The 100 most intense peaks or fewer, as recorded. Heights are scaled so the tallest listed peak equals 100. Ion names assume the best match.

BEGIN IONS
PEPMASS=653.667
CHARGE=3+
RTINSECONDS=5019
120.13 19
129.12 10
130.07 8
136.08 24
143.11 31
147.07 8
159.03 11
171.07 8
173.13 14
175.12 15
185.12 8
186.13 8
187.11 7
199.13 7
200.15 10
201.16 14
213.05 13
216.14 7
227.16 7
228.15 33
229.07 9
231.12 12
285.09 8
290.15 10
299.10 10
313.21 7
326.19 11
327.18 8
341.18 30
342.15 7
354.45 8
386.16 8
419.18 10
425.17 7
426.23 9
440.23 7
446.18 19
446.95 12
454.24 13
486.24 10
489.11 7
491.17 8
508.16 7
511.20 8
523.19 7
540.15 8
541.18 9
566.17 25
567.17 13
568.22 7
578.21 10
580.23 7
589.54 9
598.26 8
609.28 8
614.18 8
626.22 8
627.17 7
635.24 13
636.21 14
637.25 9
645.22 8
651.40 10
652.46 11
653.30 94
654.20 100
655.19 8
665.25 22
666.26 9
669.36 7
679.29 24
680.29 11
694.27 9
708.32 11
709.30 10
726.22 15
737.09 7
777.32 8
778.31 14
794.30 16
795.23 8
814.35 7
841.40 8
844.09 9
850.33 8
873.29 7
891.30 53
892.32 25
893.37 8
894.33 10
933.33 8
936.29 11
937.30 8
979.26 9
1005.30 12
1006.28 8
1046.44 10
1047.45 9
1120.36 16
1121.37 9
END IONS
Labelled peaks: y1+ at 175.12 | y2+ at 290.15 | y3+ at 419.18 | y4+ at 566.17 | y5+ at 679.29 | y6+ at 794.30 | y7+ at 891.30 | y7++ at 446.18 | y9+ at 1120.36 | b1+ at 171.07 | b2+ at 228.15 | b3+ at 341.18 | b4+ at 454.24 | b5+ at 511.20 | b7+ at 669.36 | y6-NH3+ at 777.32 | b8-H2O+ at 708.32 | a1+ at 143.11 | a3+ at 313.21 | imm F at 120.13 | y5+ iso1 at 680.29 | y6+ iso1 at 795.23 | y7+ iso1 at 892.32 | y9+ iso1 at 1121.37
Assignment: [Carbamidomethyl]-IGIIGGTGIDNPDIFEDR
Chance of being right: 90%
Next best: nothing close
Modifications: carbamidomethylation on the N-terminus | Elemental formula: C85H135N23O30 | Explained intensity: 32% | Neutral mass: 1957.979 Da

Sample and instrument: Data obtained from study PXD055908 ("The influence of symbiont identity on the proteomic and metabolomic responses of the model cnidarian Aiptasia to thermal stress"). In terms of species, the sample is from Exaiptasia diaphana. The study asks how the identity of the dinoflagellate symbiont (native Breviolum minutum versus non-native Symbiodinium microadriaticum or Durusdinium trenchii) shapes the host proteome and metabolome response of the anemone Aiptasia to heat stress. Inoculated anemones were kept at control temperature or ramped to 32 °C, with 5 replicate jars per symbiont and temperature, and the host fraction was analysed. Conditions of this sample: material: host tissue fraction (symbionts removed). The peptides come from proteins digested with trypsin. Instrument: Orbitrap Fusion Lumos; fragmentation: HCD. Fragment masses are of low resolution, good to about 0.5 m/z.